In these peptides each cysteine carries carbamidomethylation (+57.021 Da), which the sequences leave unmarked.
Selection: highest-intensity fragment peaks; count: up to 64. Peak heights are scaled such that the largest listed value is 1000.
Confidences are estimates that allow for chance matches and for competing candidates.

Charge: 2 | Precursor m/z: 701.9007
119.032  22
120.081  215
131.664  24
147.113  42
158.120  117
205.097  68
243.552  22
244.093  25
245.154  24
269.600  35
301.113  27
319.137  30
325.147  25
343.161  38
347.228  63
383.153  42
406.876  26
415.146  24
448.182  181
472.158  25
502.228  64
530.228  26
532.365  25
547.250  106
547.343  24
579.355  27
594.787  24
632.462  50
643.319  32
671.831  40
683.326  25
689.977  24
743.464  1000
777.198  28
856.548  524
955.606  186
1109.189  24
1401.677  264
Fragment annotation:
- 147.11: y1 +K
- 347.23: y3 +TV
- 547.34: y5 +TV
- 743.46: y7 +PV
- 856.55: y8 +I
- 205.10: b2 +FG
- 319.14: b3 +N
- 448.18: b4 +E
- 547.25: b5 +V
- 530.23: b5-17
- 244.09: int NE
- 301.11: int GNE
- 325.15: int NEV-18
- 343.16: int NEV
- 120.08: imm(F)
Best hit: FGNEVIPVTVTVK 99%
Monoisotopic mass: 1401.7868 Da | Explained intensity: 67% | Bonds covered: 8 of 12 | Species: Homo sapiens | Neutral mass: 1401.787 Da

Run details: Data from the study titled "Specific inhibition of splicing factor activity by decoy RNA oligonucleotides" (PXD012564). The specimen is from Homo sapiens. Digestion protease: trypsin. The instrument was Q Exactive. Fragments with a clear isotope pattern were recalculated as singly charged ions.